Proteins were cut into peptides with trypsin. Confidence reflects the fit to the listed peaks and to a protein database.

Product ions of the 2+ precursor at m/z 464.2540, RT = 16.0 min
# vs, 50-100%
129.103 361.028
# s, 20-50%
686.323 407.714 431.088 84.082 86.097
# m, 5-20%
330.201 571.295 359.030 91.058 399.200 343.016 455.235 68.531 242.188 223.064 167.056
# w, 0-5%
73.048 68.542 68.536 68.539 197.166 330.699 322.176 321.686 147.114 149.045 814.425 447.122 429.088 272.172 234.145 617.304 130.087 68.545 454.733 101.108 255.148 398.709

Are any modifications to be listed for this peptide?
The answer is no.

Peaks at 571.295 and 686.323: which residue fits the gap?
The gap amounts to 115.028; the matching residue is aspartate (D) at residue mass 115.027.

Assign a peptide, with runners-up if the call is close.
IKDGNQPR
How sure: 99%

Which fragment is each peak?
686.323 y6, 407.714 y7^2, 84.082 Imm-K-NH3, 86.097 Imm-L/I, 571.295 y5, 399.200 y7-NH3^2, 242.188 b2, 814.425 y7, 272.172 y2, 101.108 Imm-K, 255.148 y2-NH3, 398.709 y7-H2O^2